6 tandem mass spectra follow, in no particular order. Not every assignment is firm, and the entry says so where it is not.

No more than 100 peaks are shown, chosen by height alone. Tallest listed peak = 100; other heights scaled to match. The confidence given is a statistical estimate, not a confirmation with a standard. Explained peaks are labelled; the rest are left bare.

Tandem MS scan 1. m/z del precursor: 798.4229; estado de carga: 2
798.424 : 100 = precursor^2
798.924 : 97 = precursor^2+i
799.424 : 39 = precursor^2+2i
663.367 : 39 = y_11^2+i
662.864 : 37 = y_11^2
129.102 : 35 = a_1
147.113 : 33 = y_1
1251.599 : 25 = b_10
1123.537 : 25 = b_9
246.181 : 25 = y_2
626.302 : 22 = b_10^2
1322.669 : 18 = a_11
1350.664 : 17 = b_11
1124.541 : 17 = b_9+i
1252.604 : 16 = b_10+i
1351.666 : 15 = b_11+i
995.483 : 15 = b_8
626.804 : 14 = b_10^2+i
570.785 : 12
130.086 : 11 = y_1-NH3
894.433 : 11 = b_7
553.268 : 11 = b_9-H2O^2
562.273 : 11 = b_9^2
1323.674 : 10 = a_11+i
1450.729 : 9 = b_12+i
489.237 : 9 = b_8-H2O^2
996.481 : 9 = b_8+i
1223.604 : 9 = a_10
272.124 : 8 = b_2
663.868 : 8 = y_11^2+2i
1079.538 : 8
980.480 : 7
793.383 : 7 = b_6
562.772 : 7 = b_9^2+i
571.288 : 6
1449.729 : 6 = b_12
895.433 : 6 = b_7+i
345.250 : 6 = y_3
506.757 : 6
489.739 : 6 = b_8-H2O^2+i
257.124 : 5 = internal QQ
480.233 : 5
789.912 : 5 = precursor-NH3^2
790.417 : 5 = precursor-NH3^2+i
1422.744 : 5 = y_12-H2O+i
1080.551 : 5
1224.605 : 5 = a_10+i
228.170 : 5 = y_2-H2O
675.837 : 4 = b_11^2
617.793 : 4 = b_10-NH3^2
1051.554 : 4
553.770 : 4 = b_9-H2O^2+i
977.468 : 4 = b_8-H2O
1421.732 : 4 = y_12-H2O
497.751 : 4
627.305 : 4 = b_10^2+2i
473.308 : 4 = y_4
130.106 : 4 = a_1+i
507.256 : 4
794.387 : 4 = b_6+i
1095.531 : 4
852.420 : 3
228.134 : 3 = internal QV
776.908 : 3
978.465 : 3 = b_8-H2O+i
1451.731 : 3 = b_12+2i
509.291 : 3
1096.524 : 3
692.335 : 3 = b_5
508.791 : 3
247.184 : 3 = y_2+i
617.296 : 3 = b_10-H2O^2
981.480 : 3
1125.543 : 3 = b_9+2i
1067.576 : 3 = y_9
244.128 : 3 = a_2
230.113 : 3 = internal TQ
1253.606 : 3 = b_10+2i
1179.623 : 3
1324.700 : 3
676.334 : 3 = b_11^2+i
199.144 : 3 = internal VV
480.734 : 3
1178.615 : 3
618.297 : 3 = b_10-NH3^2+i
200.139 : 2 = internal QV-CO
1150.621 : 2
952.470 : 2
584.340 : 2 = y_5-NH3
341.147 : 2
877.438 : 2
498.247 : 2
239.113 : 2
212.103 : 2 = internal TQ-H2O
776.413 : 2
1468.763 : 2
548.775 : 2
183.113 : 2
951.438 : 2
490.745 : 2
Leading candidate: [+57.0215]-VDTRYTTTQQVVK [likely, 65%]

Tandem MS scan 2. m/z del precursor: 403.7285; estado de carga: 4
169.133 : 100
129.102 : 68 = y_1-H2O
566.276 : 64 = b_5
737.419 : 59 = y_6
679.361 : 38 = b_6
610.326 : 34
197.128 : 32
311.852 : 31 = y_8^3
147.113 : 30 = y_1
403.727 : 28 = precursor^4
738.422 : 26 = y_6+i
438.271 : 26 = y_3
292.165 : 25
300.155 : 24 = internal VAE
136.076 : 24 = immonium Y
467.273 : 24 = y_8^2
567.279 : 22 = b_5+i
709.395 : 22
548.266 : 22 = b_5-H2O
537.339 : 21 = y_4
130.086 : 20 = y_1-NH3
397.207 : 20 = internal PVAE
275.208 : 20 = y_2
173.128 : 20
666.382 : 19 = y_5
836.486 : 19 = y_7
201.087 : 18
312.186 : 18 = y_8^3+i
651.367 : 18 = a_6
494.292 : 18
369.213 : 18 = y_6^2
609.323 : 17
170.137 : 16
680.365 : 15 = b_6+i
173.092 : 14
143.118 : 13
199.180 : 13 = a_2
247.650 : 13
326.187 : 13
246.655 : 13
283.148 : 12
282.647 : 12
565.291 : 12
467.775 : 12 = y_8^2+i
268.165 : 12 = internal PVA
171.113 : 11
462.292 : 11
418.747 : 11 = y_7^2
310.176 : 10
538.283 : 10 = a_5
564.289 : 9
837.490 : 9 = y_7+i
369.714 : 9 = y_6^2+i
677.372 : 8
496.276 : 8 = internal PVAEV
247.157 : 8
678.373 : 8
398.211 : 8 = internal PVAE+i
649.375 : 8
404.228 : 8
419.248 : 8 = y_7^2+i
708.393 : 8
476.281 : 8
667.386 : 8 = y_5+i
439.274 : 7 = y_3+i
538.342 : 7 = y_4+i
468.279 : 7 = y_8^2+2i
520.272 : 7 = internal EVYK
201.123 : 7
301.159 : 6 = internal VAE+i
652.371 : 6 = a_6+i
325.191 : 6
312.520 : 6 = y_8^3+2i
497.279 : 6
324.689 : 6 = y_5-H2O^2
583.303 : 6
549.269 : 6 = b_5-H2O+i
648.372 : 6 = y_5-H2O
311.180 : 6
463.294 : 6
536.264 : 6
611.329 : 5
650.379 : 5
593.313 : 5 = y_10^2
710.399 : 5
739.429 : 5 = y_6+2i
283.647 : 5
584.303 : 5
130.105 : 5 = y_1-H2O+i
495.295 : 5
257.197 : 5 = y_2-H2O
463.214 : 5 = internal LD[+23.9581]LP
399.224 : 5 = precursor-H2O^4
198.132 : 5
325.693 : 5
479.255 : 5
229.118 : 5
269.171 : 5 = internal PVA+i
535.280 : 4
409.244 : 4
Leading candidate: IISLDLPVAEVYKK + an aluminium ion in place of three protons (+23.958 Da) (site open) [probable, 90%]

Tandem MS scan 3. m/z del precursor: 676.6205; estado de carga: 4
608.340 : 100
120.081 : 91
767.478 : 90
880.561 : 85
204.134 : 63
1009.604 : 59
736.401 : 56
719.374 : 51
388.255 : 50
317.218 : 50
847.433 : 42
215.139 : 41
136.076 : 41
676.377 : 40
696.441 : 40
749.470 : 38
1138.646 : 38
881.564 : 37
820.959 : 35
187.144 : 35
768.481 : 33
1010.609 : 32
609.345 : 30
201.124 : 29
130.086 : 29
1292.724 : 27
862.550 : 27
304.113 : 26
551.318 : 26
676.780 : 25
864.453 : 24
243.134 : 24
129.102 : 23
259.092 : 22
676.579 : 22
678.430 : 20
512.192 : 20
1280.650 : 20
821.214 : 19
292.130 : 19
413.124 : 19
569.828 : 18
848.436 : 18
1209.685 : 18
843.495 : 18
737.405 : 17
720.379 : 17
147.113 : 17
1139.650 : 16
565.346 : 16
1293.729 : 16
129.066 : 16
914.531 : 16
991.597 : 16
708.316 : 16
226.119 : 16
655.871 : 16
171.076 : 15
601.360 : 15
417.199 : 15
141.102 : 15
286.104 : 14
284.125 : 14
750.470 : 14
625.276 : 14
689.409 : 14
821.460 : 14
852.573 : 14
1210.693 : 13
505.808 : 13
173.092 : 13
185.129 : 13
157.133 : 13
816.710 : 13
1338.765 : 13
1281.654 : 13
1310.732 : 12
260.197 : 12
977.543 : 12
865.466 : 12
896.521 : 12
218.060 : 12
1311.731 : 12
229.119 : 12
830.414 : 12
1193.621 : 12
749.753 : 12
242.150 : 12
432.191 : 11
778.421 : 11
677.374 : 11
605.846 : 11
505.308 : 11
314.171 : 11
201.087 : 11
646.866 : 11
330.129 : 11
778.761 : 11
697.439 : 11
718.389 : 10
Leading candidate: not identified

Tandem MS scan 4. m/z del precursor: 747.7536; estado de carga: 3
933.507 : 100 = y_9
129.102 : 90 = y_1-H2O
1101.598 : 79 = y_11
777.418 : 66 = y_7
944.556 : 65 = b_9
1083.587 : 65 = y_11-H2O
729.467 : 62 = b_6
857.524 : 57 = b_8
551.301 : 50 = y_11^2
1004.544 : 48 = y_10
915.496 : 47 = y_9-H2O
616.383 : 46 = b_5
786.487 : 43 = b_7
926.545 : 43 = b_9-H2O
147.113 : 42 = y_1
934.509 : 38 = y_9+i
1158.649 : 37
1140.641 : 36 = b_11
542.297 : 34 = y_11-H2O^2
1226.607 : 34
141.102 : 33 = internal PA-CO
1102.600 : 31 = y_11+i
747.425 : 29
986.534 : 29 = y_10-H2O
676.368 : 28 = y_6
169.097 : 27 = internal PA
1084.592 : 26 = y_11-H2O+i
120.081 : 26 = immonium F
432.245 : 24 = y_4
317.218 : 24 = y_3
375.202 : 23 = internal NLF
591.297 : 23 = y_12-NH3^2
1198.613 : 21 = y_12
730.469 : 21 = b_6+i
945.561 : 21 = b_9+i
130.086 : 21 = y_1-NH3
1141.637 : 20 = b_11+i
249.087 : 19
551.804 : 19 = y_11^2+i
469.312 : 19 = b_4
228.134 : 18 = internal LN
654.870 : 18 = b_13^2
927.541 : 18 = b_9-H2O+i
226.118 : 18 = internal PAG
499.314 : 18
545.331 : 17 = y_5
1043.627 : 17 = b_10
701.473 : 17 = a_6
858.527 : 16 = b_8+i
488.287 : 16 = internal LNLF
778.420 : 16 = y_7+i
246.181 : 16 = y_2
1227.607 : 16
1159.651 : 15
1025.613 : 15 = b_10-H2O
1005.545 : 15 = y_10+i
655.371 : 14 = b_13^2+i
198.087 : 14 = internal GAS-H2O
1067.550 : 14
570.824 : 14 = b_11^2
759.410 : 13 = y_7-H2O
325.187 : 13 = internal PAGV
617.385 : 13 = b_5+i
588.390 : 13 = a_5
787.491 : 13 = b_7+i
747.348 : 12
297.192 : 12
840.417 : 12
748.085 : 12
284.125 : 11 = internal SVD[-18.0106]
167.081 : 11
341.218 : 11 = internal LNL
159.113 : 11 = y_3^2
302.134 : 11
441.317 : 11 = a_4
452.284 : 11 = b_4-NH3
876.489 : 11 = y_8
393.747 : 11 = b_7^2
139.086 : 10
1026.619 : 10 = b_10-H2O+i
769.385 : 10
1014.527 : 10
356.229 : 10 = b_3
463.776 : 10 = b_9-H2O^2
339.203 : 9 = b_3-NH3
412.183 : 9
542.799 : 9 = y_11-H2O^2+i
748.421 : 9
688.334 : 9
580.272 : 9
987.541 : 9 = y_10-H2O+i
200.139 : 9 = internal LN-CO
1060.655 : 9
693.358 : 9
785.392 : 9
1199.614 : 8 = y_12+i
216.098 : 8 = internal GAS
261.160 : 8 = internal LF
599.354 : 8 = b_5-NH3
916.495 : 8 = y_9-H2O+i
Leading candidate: KLNLFIGASVD[-18.0106]PAGVTMIDAVK [probable, 90%]
Error: +6.7 ppm

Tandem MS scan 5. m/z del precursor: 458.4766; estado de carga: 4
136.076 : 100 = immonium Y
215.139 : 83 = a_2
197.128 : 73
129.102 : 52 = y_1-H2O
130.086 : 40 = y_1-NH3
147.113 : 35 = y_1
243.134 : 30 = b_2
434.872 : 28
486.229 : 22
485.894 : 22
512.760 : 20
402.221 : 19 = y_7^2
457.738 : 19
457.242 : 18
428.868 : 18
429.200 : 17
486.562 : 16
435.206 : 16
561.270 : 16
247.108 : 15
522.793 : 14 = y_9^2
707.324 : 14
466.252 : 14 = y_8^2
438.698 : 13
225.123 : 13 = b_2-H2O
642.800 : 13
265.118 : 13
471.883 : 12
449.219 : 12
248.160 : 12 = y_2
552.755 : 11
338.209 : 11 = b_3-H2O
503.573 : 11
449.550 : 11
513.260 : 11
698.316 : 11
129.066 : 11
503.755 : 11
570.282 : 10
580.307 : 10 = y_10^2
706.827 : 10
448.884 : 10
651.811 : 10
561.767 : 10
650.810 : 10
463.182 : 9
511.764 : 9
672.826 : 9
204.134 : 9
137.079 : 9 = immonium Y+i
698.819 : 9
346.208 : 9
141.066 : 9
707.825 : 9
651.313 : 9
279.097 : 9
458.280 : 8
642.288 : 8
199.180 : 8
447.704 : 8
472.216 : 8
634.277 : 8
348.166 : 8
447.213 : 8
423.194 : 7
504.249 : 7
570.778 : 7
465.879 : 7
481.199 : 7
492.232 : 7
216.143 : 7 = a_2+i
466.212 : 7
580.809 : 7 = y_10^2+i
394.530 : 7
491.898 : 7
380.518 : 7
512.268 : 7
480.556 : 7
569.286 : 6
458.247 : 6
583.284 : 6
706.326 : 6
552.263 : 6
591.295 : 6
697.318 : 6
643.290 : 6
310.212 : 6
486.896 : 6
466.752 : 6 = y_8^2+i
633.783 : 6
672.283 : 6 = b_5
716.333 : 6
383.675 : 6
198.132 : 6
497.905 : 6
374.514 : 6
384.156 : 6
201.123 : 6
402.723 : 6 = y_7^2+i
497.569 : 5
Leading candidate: ELLEYDLQQREAATK with an aluminium ion in place of three protons (+23.958 Da) (unlocalised) [probable, 90%]

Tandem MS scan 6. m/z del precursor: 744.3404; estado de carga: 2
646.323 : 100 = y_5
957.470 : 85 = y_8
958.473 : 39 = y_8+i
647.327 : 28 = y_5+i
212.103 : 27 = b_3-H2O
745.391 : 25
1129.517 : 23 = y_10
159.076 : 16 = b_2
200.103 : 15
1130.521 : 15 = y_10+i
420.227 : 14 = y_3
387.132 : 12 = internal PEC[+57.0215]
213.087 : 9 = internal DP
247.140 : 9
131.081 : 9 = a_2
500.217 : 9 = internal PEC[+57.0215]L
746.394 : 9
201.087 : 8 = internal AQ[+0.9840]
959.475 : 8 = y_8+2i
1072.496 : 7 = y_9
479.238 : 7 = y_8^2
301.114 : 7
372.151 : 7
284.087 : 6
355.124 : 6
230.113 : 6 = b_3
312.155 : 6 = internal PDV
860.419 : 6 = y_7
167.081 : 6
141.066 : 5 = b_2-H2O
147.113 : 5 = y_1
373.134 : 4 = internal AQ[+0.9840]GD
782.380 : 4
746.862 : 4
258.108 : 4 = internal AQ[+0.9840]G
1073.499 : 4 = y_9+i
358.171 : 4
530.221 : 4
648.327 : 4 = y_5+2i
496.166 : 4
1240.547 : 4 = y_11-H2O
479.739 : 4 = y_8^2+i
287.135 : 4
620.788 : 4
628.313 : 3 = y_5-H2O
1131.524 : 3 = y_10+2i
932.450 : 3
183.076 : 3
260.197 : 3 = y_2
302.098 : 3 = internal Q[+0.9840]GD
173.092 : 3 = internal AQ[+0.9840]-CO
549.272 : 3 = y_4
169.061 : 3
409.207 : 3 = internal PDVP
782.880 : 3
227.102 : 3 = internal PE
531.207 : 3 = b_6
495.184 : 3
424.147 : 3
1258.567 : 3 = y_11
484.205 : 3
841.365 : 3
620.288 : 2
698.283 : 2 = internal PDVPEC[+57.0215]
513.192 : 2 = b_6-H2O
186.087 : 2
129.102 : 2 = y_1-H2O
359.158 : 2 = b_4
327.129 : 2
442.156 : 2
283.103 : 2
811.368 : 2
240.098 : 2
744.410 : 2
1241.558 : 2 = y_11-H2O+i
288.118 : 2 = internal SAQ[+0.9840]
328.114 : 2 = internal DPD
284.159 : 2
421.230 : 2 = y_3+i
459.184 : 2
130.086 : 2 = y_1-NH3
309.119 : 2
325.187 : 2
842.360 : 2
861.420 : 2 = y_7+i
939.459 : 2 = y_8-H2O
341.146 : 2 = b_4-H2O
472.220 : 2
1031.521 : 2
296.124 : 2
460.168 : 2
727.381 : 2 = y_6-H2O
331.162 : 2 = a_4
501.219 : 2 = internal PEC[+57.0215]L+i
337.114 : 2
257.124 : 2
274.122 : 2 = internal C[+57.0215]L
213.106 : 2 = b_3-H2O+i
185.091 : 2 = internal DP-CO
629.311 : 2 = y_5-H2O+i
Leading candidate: ASAQ[+0.9840]GDPDVPEC[+57.0215]LK [possible, 50%] or ASAQGDPDVPEC[+57.0215]LK picked at isotope +1 [possible, 45%]

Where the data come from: For digestion, trypsin was used. Mass spectrometer: Orbitrap Exploris 480. Fragmentation method: HCD.